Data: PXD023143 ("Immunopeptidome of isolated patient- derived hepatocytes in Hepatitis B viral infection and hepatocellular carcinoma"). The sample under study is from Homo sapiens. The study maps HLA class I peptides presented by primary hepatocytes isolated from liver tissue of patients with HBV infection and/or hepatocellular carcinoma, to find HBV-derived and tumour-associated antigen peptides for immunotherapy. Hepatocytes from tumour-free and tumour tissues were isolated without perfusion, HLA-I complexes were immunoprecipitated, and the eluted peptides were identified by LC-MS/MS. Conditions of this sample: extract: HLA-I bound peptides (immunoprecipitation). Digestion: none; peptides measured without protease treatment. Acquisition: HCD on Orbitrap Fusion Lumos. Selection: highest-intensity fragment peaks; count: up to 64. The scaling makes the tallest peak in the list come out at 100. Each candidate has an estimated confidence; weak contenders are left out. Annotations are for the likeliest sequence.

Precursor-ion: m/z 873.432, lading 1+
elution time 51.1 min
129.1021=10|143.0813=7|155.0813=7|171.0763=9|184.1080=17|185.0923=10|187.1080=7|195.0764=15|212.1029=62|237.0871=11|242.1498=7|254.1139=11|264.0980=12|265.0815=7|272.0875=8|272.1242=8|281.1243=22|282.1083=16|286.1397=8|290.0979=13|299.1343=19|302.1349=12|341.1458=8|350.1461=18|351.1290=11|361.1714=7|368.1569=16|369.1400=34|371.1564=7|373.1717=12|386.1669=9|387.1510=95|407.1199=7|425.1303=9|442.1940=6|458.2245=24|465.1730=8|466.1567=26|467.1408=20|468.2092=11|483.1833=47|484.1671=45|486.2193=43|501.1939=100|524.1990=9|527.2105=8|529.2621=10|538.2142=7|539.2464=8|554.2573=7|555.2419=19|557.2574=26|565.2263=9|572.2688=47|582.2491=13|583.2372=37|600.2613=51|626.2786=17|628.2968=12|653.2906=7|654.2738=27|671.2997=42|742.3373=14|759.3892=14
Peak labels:
m/z 759.3892: y8
m/z 212.1029: b2
m/z 299.1343: b3
m/z 386.1669: b4
m/z 501.1939: b5
m/z 600.2613: b6
m/z 671.2997: b7
m/z 742.3373: b8
m/z 368.1569: b4-H2O
m/z 369.1400: b4-NH3
m/z 483.1833: b5-H2O
m/z 484.1671: b5-NH3
m/z 582.2491: b6-H2O
m/z 583.2372: b6-NH3
m/z 653.2906: b7-H2O
m/z 654.2738: b7-NH3
m/z 184.1080: a2
m/z 572.2688: a6
m/z 143.0813: AA internal
m/z 185.0923: PS internal
m/z 242.1498: VAA internal
m/z 254.1139: PSS-H2O internal
m/z 272.0875: SSD-H2O internal
m/z 272.1242: PSS internal
m/z 286.1397: DVA internal
m/z 290.0979: SSD internal
m/z 302.1349: SDV internal
m/z 373.1717: SDVA internal
m/z 387.1510: PSSD internal
m/z 486.2193: PSSDV internal
m/z 557.2574: PSSDVA internal
Potential peptides:
#1 NPSSDVAAL	99%
Mods: none; Molecular formula: C36H60N10O15; Theoretical neutral mass: 872.4240 Da; Share of listed intensity explained: 69%; Bond coverage: 8 of 8; From protein: Annexin A1 (ANXA1, P04083); Measured neutral mass: 872.425 Da; Residues the ladder does not order: none